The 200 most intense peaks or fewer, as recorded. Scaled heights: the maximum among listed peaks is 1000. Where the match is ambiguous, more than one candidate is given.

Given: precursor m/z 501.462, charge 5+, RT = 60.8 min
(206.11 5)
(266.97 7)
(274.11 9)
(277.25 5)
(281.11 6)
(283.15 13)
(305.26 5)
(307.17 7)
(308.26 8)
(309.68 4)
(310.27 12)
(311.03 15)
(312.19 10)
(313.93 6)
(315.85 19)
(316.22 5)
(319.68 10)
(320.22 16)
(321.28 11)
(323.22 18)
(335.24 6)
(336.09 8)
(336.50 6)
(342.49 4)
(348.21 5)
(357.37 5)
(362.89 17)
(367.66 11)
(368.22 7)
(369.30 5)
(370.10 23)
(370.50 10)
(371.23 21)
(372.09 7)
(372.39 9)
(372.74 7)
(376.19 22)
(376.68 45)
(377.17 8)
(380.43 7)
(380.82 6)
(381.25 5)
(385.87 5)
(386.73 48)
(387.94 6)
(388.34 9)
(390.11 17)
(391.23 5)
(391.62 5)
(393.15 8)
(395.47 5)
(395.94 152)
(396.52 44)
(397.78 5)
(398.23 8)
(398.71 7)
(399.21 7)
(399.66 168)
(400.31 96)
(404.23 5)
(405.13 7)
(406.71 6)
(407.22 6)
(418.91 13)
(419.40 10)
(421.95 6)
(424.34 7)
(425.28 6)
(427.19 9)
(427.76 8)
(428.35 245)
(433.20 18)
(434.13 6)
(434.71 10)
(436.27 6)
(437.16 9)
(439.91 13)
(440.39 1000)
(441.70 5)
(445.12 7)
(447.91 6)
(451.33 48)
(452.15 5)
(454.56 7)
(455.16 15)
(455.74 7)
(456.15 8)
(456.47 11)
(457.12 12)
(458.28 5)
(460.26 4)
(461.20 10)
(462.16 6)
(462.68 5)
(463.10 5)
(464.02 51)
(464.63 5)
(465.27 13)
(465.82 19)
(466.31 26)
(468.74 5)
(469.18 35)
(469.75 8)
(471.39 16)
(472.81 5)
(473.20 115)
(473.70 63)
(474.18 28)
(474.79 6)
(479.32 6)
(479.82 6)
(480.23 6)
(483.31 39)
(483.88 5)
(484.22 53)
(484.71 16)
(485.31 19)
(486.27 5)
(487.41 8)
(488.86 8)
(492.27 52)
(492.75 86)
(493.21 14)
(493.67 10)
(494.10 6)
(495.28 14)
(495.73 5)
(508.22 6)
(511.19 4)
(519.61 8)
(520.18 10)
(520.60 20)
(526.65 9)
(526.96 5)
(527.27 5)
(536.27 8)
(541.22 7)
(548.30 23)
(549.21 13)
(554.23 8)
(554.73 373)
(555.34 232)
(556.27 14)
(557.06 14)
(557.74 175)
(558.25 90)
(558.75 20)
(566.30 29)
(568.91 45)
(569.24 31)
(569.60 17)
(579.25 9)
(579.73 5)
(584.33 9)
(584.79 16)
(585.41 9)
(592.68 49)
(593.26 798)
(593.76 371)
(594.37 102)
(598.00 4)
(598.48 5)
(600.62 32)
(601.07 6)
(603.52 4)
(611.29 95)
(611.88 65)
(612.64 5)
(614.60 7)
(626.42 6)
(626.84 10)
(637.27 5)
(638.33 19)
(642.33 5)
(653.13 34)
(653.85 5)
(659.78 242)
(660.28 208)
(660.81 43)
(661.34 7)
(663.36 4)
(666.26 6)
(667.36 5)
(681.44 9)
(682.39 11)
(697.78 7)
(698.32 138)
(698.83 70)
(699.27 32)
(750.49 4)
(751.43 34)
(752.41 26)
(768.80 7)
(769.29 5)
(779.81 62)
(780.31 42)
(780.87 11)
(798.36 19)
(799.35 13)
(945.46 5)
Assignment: NK(+304.21)DHPAFAPLYFPM(+15.99)ELHR
Est. probability: 98%
Molecular formula: C110[13C]7H172N28[15N]2O29S | Calculated monoisotopic mass: 2502.2803 Da | Intensity explained: 48% | Bonds covered: 7 of 17 | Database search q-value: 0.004 | Source protein: Heme oxygenase 2 (HMOX2, P30519) | Position in protein: 88-105 | Taxon: Homo sapiens | Order taken from the database: N1-H4, P5-F7, P13-R18
Assigned peaks:
y6++	399.66
b4++	400.31
b9+++	428.35
y10+++	440.39
y7++	473.20
y8++	554.73
b7++	557.74
b8++	593.26
y9++	611.29
y10++	659.78
b10++	698.32

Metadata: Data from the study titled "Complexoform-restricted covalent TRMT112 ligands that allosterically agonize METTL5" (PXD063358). Organism of origin: Homo sapiens. Conditions of this sample: strain: Ramos; material: cells; extract: streptavidin enrichment of probe-labelled proteins (protein-directed ABPP); method: TMT multiplex, MS3, Orbitrap; multiplexed conditions: DMSO or competitors FWG-1A, FWG-1B, FWG-2A, FWG-2B (50 µM, 3 h) followed by alkyne probes FWG-3A, FWG-3B, FWG-4A, FWG-4B (10 µM, 1 h); fraction: 08. Digested with trypsin. How were the ions fragmented? By CID. Fragment tolerance: 0.5 m/z.